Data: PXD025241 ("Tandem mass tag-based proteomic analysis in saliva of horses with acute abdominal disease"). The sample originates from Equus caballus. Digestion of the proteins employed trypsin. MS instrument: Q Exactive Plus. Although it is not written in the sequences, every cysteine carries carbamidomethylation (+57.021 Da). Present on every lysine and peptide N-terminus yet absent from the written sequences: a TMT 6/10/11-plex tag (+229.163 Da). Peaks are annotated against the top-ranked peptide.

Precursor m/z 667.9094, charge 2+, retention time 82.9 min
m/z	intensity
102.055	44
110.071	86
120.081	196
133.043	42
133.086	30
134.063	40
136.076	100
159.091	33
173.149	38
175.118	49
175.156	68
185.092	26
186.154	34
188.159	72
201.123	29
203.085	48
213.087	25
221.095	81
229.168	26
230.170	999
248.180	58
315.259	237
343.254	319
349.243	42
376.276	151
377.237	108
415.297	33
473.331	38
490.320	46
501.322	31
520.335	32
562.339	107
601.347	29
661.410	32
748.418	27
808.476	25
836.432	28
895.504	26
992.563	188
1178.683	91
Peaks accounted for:
  376.276 y1+ +K
  562.339 y3+ +GE
  661.410 y4+ +V
  808.476 y5+ +F
  895.504 y6+ +S
  992.563 y7+ +P
  343.254 b1+ +L
  315.259 a1+
  102.055 immonium E
  120.081 immonium F
  230.170 tag ion
Proposed peptide: LPSFVGEK
Assignment confidence: 99%
Lower-ranked matches: none
Modified residues: only the fixed ones
Precursor mass error: +2.3 ppm
Intensity explained: 63%
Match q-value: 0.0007